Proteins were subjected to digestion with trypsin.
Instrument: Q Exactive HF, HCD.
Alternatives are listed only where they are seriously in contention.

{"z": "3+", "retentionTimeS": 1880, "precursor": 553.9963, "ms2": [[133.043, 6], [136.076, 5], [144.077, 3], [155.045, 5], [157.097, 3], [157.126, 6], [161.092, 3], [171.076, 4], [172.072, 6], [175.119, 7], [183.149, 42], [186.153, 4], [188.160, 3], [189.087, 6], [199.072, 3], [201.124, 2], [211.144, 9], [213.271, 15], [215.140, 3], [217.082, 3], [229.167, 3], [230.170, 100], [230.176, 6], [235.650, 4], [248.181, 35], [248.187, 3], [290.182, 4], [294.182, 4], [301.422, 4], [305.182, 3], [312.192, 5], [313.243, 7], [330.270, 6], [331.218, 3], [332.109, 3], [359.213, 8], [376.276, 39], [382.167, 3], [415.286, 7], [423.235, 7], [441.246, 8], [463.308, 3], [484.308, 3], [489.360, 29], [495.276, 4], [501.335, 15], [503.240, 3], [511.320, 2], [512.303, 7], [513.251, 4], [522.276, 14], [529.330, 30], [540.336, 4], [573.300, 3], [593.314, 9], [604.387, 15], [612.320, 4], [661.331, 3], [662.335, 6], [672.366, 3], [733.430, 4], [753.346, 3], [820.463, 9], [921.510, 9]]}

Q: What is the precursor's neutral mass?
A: Neutral mass: 1658.967 Da; formula: (m/z − 1.00728) × 3.

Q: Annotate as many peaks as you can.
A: 376.276 (y1), 489.360 (y2), 604.387 (y3), 733.430 (y4), 820.463 (y5), 921.510 (y6), 172.072 (b2), 529.330 (b3), 294.182 (y3-NH3 2+), 155.045 (b2-NH3), 511.320 (b3-H2O), 512.303 (b3-NH3), 305.182 (b4-NH3 2+), 144.077 (a2), 501.335 (a3), 312.192 (internal PIT), 332.109 (internal SED), 230.170 (cleaved tag)

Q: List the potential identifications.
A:
- NGK(tmt)PITSEDIK(tmt) [0.99]

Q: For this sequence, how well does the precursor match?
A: Theoretical m/z = 553.9942, thus error = +3.7 ppm.